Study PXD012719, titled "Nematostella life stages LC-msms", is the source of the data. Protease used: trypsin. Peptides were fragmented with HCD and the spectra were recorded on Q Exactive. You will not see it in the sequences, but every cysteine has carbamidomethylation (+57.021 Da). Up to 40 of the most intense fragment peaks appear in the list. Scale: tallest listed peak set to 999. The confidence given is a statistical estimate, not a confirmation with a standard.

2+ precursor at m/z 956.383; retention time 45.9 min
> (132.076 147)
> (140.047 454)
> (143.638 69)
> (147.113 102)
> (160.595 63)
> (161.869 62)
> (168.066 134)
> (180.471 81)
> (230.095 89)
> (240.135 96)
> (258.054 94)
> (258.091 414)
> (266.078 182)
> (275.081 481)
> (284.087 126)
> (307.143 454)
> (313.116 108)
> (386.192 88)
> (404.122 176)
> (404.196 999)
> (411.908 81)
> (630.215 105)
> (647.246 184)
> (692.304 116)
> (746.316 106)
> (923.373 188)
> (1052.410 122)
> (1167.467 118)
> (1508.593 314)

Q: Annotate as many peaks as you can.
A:
m/z 147.113: y1
m/z 230.095: PC-CO internal
m/z 258.054: b2-NH3
m/z 258.091: PC internal
m/z 275.081: b2
m/z 307.143: y2
m/z 404.122: b3
m/z 404.196: y3
m/z 630.215: b5-NH3
m/z 647.246: b5
m/z 692.304: y6
m/z 746.316: b6
m/z 923.373: y8
m/z 1052.410: y9

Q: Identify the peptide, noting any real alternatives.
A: NCEKDVNECASSNPCK - 0.99

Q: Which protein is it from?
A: EGF-like domain-containing protein (NEMVEDRAFT_v1g87929, A7RNQ6), residues 228 to 243.

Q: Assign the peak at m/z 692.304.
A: The peak at m/z 692.304 is y6: the last 6 residues (SSNPCK), charge 1+.

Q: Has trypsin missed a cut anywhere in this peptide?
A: 1, namely after K4.

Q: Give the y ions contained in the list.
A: y1, y2, y3, y6, y8 and y9.